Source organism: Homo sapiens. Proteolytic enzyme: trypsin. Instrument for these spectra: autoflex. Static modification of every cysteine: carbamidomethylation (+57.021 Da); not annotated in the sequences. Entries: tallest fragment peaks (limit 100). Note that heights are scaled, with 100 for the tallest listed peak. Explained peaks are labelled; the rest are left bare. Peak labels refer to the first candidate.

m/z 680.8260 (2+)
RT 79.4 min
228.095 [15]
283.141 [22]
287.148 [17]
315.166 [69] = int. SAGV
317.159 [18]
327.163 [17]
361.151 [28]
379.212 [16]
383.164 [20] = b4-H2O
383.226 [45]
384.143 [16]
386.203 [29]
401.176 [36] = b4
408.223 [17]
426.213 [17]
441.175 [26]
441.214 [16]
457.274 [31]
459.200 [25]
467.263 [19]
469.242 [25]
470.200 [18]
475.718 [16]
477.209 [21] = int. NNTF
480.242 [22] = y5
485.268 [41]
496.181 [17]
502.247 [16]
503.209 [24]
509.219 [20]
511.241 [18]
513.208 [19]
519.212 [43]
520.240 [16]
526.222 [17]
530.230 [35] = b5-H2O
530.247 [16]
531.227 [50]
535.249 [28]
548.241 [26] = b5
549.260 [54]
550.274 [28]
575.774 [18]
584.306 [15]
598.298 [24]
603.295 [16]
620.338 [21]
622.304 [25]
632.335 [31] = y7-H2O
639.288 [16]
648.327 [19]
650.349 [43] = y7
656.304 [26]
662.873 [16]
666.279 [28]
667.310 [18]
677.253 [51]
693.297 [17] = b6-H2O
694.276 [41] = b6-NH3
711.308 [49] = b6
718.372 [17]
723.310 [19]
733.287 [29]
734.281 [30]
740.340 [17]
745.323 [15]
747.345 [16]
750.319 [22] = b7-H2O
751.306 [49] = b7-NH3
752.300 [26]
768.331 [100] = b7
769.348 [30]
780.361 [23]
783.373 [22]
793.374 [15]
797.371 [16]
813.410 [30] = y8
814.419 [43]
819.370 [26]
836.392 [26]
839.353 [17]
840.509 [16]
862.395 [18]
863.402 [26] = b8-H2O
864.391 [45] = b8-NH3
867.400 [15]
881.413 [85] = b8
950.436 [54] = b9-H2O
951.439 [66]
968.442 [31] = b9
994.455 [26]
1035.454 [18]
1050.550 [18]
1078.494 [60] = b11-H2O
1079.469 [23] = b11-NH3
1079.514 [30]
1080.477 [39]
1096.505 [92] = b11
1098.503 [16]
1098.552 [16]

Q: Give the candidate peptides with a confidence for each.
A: ANNTFYGLSAGVF
How sure: secure, 99%
Also possible: none

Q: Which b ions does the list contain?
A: b4, b5, b6, b7, b8, b9 and b11.